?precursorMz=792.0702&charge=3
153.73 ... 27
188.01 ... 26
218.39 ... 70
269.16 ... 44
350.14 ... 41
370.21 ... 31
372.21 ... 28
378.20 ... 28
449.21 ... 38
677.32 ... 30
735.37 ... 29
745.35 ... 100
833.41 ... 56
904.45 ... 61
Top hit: [Delta:H(2)C(2)]-EGHVVEGVAAETITPIPYDTHI, 40%
Identified fragments:
153.73 ... 27 = ?
188.01 ... 26 = ?
218.39 ... 70 = ?
269.16 ... 44 = y_2
350.14 ... 41 = b_3
370.21 ... 31 = y_3
372.21 ... 28 = ?
378.20 ... 28 = ?
449.21 ... 38 = b_4
677.32 ... 30 = b_6
735.37 ... 29 = ?
745.35 ... 100 = y_6
833.41 ... 56 = b_8
904.45 ... 61 = b_9

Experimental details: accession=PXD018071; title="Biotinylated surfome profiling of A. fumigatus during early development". The biological material was derived from Aspergillus fumigatus CEA10. Experimental condition: strain: CEA10; extract: SDS buffer extract. Digestion enzyme: trypsin. Measurements were performed with Q Exactive HF as the instrument.